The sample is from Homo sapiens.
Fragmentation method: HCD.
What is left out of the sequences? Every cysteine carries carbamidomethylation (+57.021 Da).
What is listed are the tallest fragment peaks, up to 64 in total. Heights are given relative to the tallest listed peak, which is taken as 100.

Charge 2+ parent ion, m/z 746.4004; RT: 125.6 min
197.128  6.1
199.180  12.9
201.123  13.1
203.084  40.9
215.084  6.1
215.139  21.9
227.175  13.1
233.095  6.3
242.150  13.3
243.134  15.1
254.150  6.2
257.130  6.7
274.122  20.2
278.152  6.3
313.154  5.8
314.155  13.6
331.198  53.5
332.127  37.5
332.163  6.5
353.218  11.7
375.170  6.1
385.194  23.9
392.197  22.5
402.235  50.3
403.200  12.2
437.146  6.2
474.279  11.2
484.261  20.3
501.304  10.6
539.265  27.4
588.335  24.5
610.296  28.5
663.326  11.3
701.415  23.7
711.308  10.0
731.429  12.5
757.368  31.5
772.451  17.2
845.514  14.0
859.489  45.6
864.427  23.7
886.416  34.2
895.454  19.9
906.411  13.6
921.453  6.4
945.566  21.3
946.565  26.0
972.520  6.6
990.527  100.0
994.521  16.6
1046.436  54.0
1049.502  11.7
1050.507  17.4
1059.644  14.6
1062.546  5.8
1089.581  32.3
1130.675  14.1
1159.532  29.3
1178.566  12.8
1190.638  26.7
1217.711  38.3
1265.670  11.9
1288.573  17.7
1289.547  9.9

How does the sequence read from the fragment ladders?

The precursor is at m/z 746.4004, its charge is 2+, and its neutral mass is 1490.786 Da.

y series from the C-terminal end, starting value H2O + H+ (19.018):
y? 331.198: +312.180 = an unresolved gap
y? 402.235: +71.037 = A
y? 501.304: +99.069 = V
y? 588.335: +87.031 = S
y? 701.415: +113.080 = L/I
y? 772.451: +71.036 = A
y? 859.489: +87.038 = S
y? 990.527: +131.038 = M
y? 1089.581: +99.054 = V
y? 1190.638: +101.057 = T
End of the y ladder to MH+: 301.16 = an unresolved gap

These steps get as far as {301.16}TVMSALSVA{312.180}, leaving the gaps open. L = Leu or Ile.

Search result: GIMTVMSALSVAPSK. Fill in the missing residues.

301.16 Da is GIM, whose residues add up to 301.146.
312.180 Da is PSK, whose residues add up to 312.180.
Total: 1490.784 Da calculated, 1490.786 Da from the precursor.

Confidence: confident
Ion assignments: 314.16 (int MTV-18), 331.20 (y3), 332.16 (int MTV), 385.19 (b4-18), 402.24 (y4), 403.20 (b4), 484.26 (b5-18), 501.30 (y5), 588.34 (y6), 701.42 (y7), 772.45 (y8), 859.49 (y9), 972.52 (y10-18), 990.53 (y10), 1089.58 (y11), 1190.64 (y12)